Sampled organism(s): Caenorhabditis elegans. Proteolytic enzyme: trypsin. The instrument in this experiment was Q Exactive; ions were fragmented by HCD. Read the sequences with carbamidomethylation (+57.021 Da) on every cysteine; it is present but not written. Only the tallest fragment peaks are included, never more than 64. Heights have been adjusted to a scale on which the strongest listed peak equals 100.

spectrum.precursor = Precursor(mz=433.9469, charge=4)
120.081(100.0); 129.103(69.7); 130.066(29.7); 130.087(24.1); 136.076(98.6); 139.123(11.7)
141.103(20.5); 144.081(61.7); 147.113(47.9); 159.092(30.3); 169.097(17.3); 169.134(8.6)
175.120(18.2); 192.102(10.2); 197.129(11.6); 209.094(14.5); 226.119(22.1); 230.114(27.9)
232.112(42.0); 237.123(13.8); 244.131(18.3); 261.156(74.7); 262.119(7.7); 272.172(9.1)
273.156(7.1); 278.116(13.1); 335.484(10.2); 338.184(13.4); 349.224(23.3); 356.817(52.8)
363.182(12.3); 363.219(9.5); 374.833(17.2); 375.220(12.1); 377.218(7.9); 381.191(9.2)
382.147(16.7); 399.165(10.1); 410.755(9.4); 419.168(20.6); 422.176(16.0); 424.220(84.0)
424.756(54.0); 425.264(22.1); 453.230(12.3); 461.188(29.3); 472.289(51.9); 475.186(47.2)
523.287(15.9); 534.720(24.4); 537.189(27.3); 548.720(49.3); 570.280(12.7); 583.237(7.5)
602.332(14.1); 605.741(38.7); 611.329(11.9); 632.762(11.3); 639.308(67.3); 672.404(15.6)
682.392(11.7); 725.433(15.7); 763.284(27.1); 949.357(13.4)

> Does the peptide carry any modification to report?
Yes, namely oxidation on M1.

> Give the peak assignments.
ion	m/z
imm(F)	120.081
imm(Y)	136.076
y3+	424.220
y2+	261.156
y1-H2O+	129.103
b8++	548.720
y1+	147.113
b7++	475.186
b9++	605.741
imm(W)	159.092
b4+	537.189
b6+	763.284
y1-NH3+	130.087
y2-NH3+	244.131
b6++	382.147
y4+	523.287
b7+	949.357
internal YN	278.116
internal FN	262.119

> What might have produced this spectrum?
M(+15.99)DHHPEWFNVYNK
How sure: fairly high, 95%

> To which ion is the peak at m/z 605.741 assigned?
m/z 605.741 is labelled b9++, which refers to the first 9 residues (MDHHPEWFN), charge 2+.